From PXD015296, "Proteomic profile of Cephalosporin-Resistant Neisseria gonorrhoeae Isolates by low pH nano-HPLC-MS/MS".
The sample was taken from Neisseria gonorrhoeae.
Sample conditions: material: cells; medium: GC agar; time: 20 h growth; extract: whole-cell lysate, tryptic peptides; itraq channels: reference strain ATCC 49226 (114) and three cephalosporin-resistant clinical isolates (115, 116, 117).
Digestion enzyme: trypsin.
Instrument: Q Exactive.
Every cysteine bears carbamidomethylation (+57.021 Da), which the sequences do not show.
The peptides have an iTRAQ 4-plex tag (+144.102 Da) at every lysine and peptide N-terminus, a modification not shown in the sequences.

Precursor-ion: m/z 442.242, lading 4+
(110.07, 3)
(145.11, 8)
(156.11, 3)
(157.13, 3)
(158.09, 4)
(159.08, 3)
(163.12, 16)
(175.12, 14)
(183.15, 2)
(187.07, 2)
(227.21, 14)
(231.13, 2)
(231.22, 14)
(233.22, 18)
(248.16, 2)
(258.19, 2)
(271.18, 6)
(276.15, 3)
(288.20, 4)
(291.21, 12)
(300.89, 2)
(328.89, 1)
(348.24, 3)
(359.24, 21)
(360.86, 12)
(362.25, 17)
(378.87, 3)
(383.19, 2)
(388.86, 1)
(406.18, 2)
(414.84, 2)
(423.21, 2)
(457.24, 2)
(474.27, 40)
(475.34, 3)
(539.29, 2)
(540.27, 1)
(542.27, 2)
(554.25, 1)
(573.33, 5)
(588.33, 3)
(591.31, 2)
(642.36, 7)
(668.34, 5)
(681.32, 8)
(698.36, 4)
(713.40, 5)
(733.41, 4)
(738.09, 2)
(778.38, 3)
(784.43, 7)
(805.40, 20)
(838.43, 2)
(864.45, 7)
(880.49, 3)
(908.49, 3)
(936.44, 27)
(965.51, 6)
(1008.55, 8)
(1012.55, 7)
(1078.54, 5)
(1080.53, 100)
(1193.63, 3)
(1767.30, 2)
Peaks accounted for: 175.12 is y1, 288.20 is y2, 359.24 is y3, 474.27 is y4, 573.33 is y5, 276.15 is b1, 698.36 is b4, 908.49 is b6, 965.51 is b7, 1080.53 is b8, 1193.63 is b9, 158.09 is y1-NH3, 271.18 is y2-NH3, 457.24 is y4-NH3, 784.43 is y7-NH3, 681.32 is b4-NH3, 778.38 is b5-NH3, 248.16 is a1, 880.49 is a6, 159.08 is DA-CO internal, 187.07 is DA internal, 383.19 is PIGD internal, 423.21 is HER internal, 110.07 is H immonium, 145.11 is tag ion
Sequence: MHERPIGDLVDALR
Assignment confidence: high
PTMs: only the fixed ones; Molecular formula: C73[13C]3H128N23[15N]O22S; Theoretical neutral mass: 1764.9427 Da; Explained intensity: 52%; Bonds covered: 10 of 13; Taxon: Neisseria gonorrhoeae; Neutral mass: 1764.939 Da; Residues whose order the peaks leave open: H2-R4, P5-I6